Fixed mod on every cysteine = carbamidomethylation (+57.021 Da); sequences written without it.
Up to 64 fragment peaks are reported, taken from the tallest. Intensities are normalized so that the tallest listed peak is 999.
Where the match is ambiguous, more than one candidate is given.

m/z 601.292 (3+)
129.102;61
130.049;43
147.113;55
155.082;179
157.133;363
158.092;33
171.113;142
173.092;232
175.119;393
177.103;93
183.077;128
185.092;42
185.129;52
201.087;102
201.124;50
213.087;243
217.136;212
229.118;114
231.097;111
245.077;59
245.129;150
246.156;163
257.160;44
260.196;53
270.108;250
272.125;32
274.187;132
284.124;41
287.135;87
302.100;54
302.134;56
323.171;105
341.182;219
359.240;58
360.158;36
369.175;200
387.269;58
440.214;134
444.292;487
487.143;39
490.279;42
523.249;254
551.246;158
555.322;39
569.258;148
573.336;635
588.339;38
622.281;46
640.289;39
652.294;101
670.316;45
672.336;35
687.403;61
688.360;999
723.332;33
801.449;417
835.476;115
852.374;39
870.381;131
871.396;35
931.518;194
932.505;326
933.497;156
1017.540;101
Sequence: EAPDGVATEMLDEGLVR [99%]
Modifications: none
Elemental formula: C75H124N20O29S
Monoisotopic mass: 1800.8564 Da
Cleavages seen: 11 of 16
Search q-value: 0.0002
From protein: Exoribonuclease 2 (rnb, Q8X7D6)
Position in protein: 173-189
Fragment assignments:
129.102;61 unassigned
130.049;43 unassigned
147.113;55 unassigned
155.082;179 unassigned
157.133;363 unassigned
158.092;33 y1-NH3
171.113;142 VA internal
173.092;232 a2
175.119;393 y1
177.103;93 unassigned
183.077;128 b2-H2O
185.092;42 PD-CO internal
185.129;52 unassigned
201.087;102 b2
201.124;50 LD-CO internal
213.087;243 PD internal
217.136;212 unassigned
229.118;114 LD internal
231.097;111 TE internal
245.077;59 DE internal
245.129;150 unassigned
246.156;163 unassigned
257.160;44 y2-NH3
260.196;53 unassigned
270.108;250 PDG internal
272.125;32 DGV internal
274.187;132 y2
284.124;41 APD internal
287.135;87 unassigned
302.100;54 DEG internal
302.134;56 ATE internal
323.171;105 unassigned
341.182;219 unassigned
359.240;58 unassigned
360.158;36 MLD internal
369.175;200 PDGV internal
387.269;58 y3
440.214;134 PDGVA internal
444.292;487 y4
487.143;39 unassigned
490.279;42 unassigned
523.249;254 unassigned
551.246;158 b6-H2O
555.322;39 y5-H2O
569.258;148 b6
573.336;635 y5
588.339;38 unassigned
622.281;46 b7-H2O
640.289;39 b7
652.294;101 unassigned
670.316;45 unassigned
672.336;35 unassigned
687.403;61 unassigned
688.360;999 y6
723.332;33 b8-H2O
801.449;417 y7
835.476;115 unassigned
852.374;39 b9-H2O
870.381;131 b9
871.396;35 unassigned
931.518;194 unassigned
932.505;326 unassigned
933.497;156 unassigned
1017.540;101 unassigned

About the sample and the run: Sample species: Escherichia coli. Protein digestion was performed with trypsin. Spectra were acquired on Q Exactive.